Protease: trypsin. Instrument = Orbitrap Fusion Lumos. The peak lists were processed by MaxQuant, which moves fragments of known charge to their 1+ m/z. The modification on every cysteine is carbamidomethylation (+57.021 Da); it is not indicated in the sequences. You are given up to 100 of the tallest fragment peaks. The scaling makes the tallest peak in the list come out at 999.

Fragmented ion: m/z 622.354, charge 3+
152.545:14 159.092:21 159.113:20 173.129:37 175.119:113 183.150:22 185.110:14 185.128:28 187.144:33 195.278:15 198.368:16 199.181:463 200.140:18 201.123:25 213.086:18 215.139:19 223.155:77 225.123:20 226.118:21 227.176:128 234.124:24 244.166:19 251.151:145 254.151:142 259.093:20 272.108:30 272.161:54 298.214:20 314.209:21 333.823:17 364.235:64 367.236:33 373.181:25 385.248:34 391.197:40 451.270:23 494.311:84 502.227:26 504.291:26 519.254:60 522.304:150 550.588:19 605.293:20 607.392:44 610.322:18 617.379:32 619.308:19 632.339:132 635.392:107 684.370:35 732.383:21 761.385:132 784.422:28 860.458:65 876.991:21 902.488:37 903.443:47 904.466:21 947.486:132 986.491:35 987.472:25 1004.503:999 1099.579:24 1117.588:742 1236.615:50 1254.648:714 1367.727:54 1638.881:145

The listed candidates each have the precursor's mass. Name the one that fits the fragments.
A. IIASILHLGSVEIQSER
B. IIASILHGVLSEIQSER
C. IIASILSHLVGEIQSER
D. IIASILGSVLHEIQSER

Option A.

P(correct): 99%
Peak identities: {"173.129": "int. SI-CO", "175.119": "y1", "185.128": "int. IA", "199.181": "a2", "201.123": "int. SI", "223.155": "int. LH-CO", "227.176": "b2", "251.151": "int. LH", "254.151": "int. IAS-H2O", "272.161": "int. IAS", "298.214": "b3", "314.209": "int. SIL", "364.235": "int. ILH", "367.236": "b4-H2O", "373.181": "y3-H2O", "385.248": "b4", "391.197": "y3", "451.270": "int. SILH", "494.311": "b10-H2O^2+", "502.227": "y4-NH3", "519.254": "y4", "619.308": "y11-NH3^2+", "632.339": "y5", "684.370": "y12^2+", "761.385": "y6", "784.422": "y14^2+", "860.458": "y7", "947.486": "y8", "986.491": "y9-H2O", "987.472": "y9-NH3", "1004.503": "y9", "1099.579": "y10-H2O", "1117.588": "y10", "1236.615": "y11-H2O", "1254.648": "y11", "1367.727": "y12", "1638.881": "y15"}